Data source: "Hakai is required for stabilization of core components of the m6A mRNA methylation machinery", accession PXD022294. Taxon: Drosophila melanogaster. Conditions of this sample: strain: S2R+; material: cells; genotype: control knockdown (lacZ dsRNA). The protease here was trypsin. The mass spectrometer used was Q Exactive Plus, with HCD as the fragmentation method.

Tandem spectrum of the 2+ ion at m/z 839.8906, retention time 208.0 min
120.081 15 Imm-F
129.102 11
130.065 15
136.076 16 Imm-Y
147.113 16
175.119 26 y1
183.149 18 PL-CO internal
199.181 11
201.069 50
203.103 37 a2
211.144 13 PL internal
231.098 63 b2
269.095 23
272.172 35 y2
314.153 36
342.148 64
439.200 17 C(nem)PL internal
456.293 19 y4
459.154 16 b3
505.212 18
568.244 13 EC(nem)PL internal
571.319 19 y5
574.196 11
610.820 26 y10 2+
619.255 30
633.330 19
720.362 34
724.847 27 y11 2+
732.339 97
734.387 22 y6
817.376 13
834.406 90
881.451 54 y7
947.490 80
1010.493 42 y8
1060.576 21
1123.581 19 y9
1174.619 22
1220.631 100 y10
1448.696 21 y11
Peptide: TEC(nem)PLEFYDALPR (prob. 99%)
Modified residues: N-ethylmaleimide on C3
Calculated monoisotopic mass: 1677.7709 Da
Mass error: -2.5 ppm
Backbone bonds with an ion: 10 of 12
Likely also present: C(nem)IYNLLNSSSNAVR (2+, m/z 839.92): 342.148 = b2, 505.212 = b3, 619.255 = b4, 633.330 = y6, 720.362 = y7, 732.339 = b5, 834.406 = y8, 947.490 = y9, 1060.576 = y10, 1174.619 = y11